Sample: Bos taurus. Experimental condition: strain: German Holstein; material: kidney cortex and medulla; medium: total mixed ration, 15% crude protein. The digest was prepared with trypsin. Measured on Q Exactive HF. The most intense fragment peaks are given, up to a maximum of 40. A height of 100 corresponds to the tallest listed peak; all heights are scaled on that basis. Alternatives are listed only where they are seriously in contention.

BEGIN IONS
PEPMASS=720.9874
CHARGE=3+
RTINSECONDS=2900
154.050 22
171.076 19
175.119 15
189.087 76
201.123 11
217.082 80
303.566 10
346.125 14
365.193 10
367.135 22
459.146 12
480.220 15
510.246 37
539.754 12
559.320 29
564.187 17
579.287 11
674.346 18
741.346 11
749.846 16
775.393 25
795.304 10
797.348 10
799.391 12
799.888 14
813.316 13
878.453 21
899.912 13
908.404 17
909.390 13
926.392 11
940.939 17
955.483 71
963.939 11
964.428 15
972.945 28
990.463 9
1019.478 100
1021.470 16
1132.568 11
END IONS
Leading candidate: SEEW[Dioxidation]VDNHLPM[Oxidation]TDAELAR - 0.90
Modifications: dioxidation on W4 and oxidation on M11 | Elemental formula: C90H137N25O35S | Theoretical neutral mass: 2159.9430 Da | Share of listed intensity explained: 76% | Cleavages seen: 10 of 17 | Protein match: Perilipin (PLIN3, Q3SX32) | Residues: 200-217 | Neutral mass: 2159.940 Da | Residues the ladder does not order: S1-E2, D6-H8, P10-M11, A14-A17
Annotation: y(1) (175.119); y(5) (559.320); y(6) (674.346); y(7) (775.393); y(9) (1019.478); y(9)^2 (510.246); y(10) (1132.568); y(13)^2 (749.846); y(14)^2 (799.391); y(16)^2 (972.945); b(2) (217.082); b(3) (346.125); b(4) (564.187); y(9)-64 (955.483); y(13)-17^2 (741.346); y(15)-17^2 (899.912); y(16)-64^2 (940.939); y(16)-18^2 (963.939); y(16)-17^2 (964.428); a(2) (189.087); int. NHL (365.193); int. DNH (367.135); int. DNHL (480.220); y(14)^2 M+1 (799.888)